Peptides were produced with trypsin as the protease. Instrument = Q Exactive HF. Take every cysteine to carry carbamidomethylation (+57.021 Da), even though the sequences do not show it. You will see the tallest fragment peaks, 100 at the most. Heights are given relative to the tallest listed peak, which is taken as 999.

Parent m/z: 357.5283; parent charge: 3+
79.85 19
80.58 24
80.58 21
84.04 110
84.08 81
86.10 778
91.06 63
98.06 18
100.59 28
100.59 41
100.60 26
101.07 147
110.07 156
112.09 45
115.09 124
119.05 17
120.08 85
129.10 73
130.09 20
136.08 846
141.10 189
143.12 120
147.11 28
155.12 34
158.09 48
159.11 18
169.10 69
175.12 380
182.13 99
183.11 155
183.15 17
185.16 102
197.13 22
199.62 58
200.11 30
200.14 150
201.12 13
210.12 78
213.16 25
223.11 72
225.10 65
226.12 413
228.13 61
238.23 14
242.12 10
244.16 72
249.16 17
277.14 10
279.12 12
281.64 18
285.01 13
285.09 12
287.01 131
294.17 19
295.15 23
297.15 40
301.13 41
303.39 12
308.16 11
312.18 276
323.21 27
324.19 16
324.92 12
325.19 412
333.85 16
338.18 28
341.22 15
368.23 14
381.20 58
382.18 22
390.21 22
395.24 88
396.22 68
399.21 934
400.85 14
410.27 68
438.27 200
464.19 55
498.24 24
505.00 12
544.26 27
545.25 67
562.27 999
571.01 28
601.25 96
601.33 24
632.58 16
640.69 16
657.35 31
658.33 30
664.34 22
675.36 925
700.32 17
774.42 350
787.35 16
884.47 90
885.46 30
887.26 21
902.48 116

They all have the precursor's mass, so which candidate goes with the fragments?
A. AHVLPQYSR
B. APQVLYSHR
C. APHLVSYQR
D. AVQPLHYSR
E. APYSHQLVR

B; APQVLYSHR.

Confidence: near certain, 99%
Matched peaks: 84.04: immonium Q-NH3; 86.10: immonium L/I; 101.07: immonium Q; 110.07: immonium H; 112.09: immonium R-NH3; 136.08: immonium Y; 141.10: a2+; 158.09: y1-NH3+; 169.10: b2+; 175.12: y1+; 185.16: int(VL-CO); 200.11: y3++; 200.14: int(QV-CO); 213.16: int(VL); 225.10: int(SH); 226.12: int(PQ); 228.13: int(QV); 281.64: y4++; 294.17: y2-H2O+; 295.15: y2-NH3+; 297.15: b3+; 312.18: y2+; 325.19: int(PQV); 333.85: y8+++; 338.18: y5++; 341.22: int(QVL); 368.23: a4+; 381.20: y3-H2O+; 382.18: y3-NH3+; 396.22: b4+; 399.21: y3+; 438.27: int(PQVL); 544.26: y4-H2O+; 545.25: y4-NH3+; 562.27: y4+; 601.33: int(PQVLY); 657.35: y5-H2O+; 658.33: y5-NH3+; 675.36: y5+; 774.42: y6+; 884.47: y7-H2O+; 885.46: y7-NH3+; 902.48: y7+